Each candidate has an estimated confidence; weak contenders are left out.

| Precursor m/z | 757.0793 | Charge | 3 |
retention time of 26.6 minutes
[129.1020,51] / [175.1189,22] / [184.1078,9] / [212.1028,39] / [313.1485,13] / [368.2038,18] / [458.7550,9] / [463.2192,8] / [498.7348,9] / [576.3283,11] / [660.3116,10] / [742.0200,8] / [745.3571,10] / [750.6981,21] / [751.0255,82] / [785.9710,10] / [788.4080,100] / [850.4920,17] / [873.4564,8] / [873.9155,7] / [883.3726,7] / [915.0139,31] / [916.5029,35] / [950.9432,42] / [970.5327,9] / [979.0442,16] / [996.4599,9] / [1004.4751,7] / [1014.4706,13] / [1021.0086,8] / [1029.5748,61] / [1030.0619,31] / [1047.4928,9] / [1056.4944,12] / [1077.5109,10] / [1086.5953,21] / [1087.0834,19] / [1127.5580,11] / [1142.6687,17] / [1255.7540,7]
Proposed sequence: PNTQEETTLILLKPDC[Propionamide]VRK (70%)
Fragment ions: 129.1020 y1-H2O, 184.1078 a2, 212.1028 b2, 313.1485 b3, 458.7550 y7^2, 576.3283 y4, 785.9710 y13^2, 788.4080 y6, 850.4920 y14^2, 883.3726 b8-H2O, 915.0139 y15^2, 916.5029 y7, 970.5327 y16-NH3^2, 979.0442 y16^2, 996.4599 b9-H2O, 1014.4706 b9, 1086.5953 y18^2, 1127.5580 b10, 1142.6687 y9, 1255.7540 y10

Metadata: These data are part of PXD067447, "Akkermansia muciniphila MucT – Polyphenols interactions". The sample derives from Akkermansia muciniphila ATCC BAA-835. Experimental condition: strain: MucT (ATCC BAA-835); material: cells; medium: basal medium; treatment: vehicle control; time: 21 h. Digest: trypsin. The mass spectrometer used was Orbitrap Exploris 480, with HCD as the fragmentation method.